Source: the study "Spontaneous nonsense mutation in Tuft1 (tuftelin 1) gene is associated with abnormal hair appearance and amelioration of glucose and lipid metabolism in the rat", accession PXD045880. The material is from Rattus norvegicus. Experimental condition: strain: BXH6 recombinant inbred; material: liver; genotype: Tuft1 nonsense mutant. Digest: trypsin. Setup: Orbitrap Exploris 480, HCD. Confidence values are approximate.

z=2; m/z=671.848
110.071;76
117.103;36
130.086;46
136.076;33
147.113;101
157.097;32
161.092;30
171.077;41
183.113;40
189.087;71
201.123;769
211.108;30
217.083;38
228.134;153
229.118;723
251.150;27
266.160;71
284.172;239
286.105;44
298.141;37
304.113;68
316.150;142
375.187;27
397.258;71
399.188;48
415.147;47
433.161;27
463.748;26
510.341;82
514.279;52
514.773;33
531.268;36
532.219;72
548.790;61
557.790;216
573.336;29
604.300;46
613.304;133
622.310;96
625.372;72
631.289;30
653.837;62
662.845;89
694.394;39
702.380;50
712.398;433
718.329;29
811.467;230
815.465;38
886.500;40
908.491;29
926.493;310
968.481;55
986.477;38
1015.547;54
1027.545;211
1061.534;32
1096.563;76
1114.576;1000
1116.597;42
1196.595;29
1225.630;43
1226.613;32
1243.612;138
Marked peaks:
y1 +K 147.113
y2 +H 284.172
y3 +L 397.258
y4 +L 510.341
y5 +D 625.372
y6 +S 712.398
y7 +V 811.467
y8 +D 926.493
y8^2+ 463.748
y9 +T 1027.545
y9^2+ 514.279
y10 +S 1114.576
y10^2+ 557.790
y11 +E 1243.612
y11^2+ 622.310
b2 +VE 229.118
b3 +S 316.150
b5 +TD 532.219
b6 +V 631.289
b7 +S 718.329
b11 1196.595
y1-17 130.086
y2-18 266.160
y6-18 694.394
y8-18 908.491
y10-18 1096.563
y10-18^2+ 548.790
y11-18 1225.630
y11-17 1226.613
y11-18^2+ 613.304
b2-18 211.108
b3-18 298.141
b4-18 399.188
a2 201.123
precursor-18^2+ 662.845
internal ST-28 161.092
internal ST-18 171.077
internal ST 189.087
internal ES 217.083
internal LH 251.150
internal STD-18 286.105
internal STD 304.113
imm. H 110.071
Sequence: VESTDVSDLLHK
Estimated probability: 99%
Formula: C57H95N15O22
Monoisotopic mass: 1341.6776 Da
Backbone bonds with an ion: 11 of 11
Source protein: Proteasome subunit beta type-8 (Psmb8, P28064)
Position in protein: 259-270
Probably mixed in: VQVEAIEGGALQK, 2+, precursor 671.37. Ions: b2 228.134, y6 573.336, y7 702.380, y8 815.465, y9 886.500, y10 1015.547